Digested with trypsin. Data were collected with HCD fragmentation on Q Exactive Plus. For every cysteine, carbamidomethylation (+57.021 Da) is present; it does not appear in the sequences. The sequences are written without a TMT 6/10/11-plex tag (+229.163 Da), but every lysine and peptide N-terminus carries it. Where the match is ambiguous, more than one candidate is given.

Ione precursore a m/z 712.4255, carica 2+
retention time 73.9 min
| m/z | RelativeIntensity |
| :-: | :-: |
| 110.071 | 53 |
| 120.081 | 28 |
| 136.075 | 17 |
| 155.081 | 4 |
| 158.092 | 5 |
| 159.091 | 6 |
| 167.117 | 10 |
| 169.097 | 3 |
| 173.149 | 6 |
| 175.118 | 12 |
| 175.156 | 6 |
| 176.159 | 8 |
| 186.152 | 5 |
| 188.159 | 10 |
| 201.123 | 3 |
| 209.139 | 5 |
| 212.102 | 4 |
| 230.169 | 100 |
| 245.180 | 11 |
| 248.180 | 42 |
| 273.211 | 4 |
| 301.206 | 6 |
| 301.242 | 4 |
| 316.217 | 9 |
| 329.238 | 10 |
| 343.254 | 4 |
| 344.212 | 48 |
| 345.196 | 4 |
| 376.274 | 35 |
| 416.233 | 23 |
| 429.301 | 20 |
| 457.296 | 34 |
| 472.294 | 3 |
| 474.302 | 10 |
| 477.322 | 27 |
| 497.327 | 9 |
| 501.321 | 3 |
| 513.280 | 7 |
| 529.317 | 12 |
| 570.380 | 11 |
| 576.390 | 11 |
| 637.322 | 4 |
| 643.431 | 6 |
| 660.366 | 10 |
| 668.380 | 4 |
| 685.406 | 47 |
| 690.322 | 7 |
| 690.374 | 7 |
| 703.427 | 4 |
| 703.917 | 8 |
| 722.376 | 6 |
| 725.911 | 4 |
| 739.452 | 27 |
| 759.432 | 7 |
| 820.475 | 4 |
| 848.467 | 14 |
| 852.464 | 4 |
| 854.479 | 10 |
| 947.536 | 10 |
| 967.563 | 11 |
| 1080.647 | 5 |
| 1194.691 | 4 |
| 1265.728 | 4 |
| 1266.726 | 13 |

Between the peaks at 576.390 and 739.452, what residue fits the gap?
The spacing comes out at 163.062. That corresponds to tyrosine (Y), residue mass 163.063.

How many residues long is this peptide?
Residues: 8.

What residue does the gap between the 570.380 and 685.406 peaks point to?
Observed 115.026, residue mass 115.027, matched to aspartate (D).

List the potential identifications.
NILDYVTK (99%)

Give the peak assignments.
136.075 → immonium Y
201.123 → VT internal
230.169 → cleaved tag
316.217 → a1
344.212 → b1
376.274 → y1
429.301 → a2
457.296 → b2
477.322 → y2
570.380 → b3
576.390 → y3
668.380 → b4-NH3
685.406 → b4
703.427 → p-H2O^2
703.917 → p-NH3^2
739.452 → y4
820.475 → a5
848.467 → b5
854.479 → y5
947.536 → b6
967.563 → y6
1080.647 → y7

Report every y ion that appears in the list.
y1, y2, y3, y4, y5, y6 and y7.

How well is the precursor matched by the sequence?
Calculated m/z 712.4317 implies an error of -8.7 ppm.